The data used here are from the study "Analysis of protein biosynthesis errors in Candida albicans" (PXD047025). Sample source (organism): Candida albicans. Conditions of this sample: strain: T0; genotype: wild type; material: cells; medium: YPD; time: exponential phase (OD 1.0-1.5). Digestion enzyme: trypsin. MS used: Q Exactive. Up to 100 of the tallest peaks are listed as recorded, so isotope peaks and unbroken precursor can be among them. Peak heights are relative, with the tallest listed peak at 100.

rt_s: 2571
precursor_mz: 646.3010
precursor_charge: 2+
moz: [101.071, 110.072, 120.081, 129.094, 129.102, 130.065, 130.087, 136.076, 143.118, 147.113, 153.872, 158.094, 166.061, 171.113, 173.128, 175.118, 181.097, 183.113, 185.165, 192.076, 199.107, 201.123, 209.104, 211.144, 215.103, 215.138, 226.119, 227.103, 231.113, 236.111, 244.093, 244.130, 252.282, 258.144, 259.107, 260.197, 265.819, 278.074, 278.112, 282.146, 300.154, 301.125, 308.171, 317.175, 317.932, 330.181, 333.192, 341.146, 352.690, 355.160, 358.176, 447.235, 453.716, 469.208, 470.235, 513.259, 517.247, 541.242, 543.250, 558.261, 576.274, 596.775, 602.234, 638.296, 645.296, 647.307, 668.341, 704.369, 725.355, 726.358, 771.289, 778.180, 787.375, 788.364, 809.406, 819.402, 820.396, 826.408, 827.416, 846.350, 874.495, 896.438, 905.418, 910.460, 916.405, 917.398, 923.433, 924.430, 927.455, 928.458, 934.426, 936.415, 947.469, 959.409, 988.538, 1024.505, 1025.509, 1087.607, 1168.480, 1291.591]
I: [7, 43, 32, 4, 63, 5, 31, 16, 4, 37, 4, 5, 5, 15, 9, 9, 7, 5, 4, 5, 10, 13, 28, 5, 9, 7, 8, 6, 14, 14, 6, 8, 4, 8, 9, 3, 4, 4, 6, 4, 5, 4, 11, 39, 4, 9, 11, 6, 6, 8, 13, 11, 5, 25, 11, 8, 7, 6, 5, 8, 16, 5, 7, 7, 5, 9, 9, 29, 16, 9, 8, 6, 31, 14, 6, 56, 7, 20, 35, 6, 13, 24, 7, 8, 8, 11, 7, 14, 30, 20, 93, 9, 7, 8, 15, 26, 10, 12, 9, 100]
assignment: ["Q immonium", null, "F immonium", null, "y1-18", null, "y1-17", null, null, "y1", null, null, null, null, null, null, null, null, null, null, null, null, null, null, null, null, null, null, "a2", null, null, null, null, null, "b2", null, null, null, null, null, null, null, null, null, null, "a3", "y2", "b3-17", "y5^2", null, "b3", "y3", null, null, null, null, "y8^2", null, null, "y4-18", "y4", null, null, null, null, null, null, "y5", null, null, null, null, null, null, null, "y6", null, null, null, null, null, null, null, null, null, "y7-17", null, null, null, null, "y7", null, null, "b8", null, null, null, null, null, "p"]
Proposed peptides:
* (-17.03)-QFVDDKENWK - 99%
Mods: cyclisation to pyroglutamate on the N-terminus; Formula: C59H82N14O19; Calculated monoisotopic mass: 1290.5881 Da; Matched intensity: 41%; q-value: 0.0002; Species: Candida albicans; Observed mass: 1290.587 Da; Residues whose order the peaks leave open: Q1-F2
Probably co-isolated: RTPDYPGHVPLYNFEK, 3+, precursor 644.99. Ions: 470.235 b4, 787.375 b7, 910.460 y7, 924.430 b8